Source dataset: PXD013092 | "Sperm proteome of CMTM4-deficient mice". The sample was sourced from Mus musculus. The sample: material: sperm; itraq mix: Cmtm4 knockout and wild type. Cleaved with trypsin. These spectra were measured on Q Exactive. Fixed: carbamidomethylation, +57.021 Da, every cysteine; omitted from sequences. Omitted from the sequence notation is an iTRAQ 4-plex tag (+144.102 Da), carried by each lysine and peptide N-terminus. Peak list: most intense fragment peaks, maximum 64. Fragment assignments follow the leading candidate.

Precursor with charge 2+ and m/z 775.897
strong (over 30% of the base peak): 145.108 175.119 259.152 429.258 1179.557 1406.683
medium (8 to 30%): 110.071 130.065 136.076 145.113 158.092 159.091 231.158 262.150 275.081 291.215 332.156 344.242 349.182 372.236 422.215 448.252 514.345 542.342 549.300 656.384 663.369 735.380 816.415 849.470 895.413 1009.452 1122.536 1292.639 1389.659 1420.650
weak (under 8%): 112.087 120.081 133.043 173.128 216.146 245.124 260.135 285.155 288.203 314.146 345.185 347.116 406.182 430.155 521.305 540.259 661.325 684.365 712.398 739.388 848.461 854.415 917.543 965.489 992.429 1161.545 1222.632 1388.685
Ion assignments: 175.119: y1 +R | 262.150: y2 +S | 349.182: y3 +S | 448.252: y4 +V | 549.300: y5 +T | 735.380: y6 +W | 895.413: y7 +C | 1009.452: y8 +N | 1122.536: y9 +L | 1179.557: y10 +G | 1292.639: y11 +I | 259.152: b1 +N | 372.236: b2 +I | 429.258: b3 +G | 542.342: b4 +L | 656.384: b5 +N | 816.415: b6 +C | 158.092: y1-NH3 | 245.124: y2-NH3 | 332.156: y3-NH3 | 992.429: y8-NH3 | 1161.545: y10-H2O | 231.158: a1 | 344.242: a2 | 514.345: a4 | 275.081: NC internal | 285.155: GLN internal | 347.116: CW internal | 112.087: immonium R-NH3 | 133.043: immonium C(cam) | 159.091: immonium W | 145.108: tag ion
Best candidate: NIGLNCWTVSSR, 99%
Modifications: only the fixed ones
Share of listed intensity explained: 68%
Backbone bonds with an ion: 11 of 11
Protein's organism: Mus musculus
Precursor neutral mass: 1549.779 Da
Order not shown by the fragments: none